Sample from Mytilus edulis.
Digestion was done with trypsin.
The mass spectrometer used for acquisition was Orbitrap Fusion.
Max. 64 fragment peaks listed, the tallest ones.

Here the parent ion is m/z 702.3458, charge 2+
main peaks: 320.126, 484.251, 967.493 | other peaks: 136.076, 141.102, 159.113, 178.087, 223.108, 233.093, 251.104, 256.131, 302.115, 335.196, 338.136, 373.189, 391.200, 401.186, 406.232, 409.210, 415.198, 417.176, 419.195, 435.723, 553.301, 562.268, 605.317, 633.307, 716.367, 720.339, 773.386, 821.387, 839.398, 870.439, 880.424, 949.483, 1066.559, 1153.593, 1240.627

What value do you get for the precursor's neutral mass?
1402.677 Da, obtained as 2 × (m/z − 1.00728).

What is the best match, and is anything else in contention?
- YSSVPPGYFASTK 99%

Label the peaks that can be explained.
136.08 = Y immonium, 223.11 = a2, 233.09 = b2-18, 251.10 = b2, 320.13 = b3-18, 335.20 = y3, 338.14 = b3, 406.23 = y4, 415.20 = PPGY internal, 419.20 = b4-18, 435.72 = y8^2, 484.25 = y9^2, 553.30 = y5, 562.27 = PPGYF internal, 633.31 = PPGYFA internal, 716.37 = y6, 773.39 = y7, 870.44 = y8, 949.48 = y9-18, 967.49 = y9, 1066.56 = y10, 1153.59 = y11, 1240.63 = y12